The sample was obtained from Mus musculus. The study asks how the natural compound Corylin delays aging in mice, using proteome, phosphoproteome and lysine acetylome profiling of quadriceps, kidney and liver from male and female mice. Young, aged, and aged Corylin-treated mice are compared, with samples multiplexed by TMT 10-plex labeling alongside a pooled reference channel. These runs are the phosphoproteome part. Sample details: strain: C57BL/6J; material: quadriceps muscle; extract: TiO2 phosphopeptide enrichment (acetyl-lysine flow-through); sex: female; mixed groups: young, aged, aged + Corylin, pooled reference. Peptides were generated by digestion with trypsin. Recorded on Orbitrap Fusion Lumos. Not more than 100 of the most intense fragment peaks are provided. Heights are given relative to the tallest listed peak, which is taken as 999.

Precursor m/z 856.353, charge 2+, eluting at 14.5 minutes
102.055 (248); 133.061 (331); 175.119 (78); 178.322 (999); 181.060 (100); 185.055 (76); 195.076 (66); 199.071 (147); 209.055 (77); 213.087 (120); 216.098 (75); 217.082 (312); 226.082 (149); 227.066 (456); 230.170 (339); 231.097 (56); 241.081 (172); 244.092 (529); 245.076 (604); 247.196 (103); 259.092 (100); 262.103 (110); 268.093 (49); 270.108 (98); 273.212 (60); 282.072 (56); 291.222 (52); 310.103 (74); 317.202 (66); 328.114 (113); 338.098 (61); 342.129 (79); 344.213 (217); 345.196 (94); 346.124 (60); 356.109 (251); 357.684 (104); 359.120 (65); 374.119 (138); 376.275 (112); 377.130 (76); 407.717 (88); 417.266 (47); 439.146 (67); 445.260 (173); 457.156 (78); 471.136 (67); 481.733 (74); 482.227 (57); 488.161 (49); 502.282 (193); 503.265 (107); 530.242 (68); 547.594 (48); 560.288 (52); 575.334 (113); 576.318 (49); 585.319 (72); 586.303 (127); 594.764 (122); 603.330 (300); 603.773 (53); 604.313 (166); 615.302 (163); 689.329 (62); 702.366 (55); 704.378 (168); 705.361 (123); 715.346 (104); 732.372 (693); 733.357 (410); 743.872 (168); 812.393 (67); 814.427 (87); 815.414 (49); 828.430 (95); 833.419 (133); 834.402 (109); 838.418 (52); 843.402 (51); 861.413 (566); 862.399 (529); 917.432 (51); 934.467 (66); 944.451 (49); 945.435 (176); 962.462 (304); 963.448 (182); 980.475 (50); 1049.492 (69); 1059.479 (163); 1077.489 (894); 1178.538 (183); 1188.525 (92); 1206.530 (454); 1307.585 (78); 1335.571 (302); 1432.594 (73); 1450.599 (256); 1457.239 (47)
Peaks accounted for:
- 133.061: y1 +N
- 262.103: y2 +E
- 377.130: y3 +D
- 344.213: b1 +[TMT6plex]-N
- 445.260: b2 +T
- 502.282: b3 +G
- 603.330: b4 +T
- 732.372: b5 +E
- 861.413: b6 +E
- 962.462: b7 +T
- 1077.489: b8 +N[Deamidated]
- 1206.530: b9 +E
- 1335.571: b10 +E
- 1450.599: b11 +D
- 244.092: y2-18
- 245.076: y2-17
- 359.120: y3-18
- 488.161: y4-18
- 585.319: b4-18
- 586.303: b4-17
- 715.346: b5-17
- 843.402: b6-18
- 944.451: b7-18
- 945.435: b7-17
- 1059.479: b8-18
- 1188.525: b9-18
- 1432.594: b11-18
- 417.266: a2
- 575.334: a4
- 704.378: a5
- 833.419: a6
- 934.467: a7
- 1049.492: a8
- 1178.538: a9
- 1307.585: a10
- 199.071: int(TN[Deamidated]-18)
- 213.087: int(TE-18)
- 217.082: int(TN[Deamidated])
- 231.097: int(TE)
- 241.081: int(EE-18)
- 259.092: int(EE)
- 328.114: int(ETN[Deamidated]-18)
- 346.124: int(ETN[Deamidated])
- 356.109: int(N[Deamidated]EE-18)
- 374.119: int(N[Deamidated]EE)
- 102.055: imm(E)
- 230.170: whole tag
Proposed peptide: [TMT6plex]-NTGTEETN[Deamidated]EEDEN
Estimated probability: 0.99
Bond coverage: 12 of 12; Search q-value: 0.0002; Organism: Mus musculus; Measured neutral mass: 1710.691 Da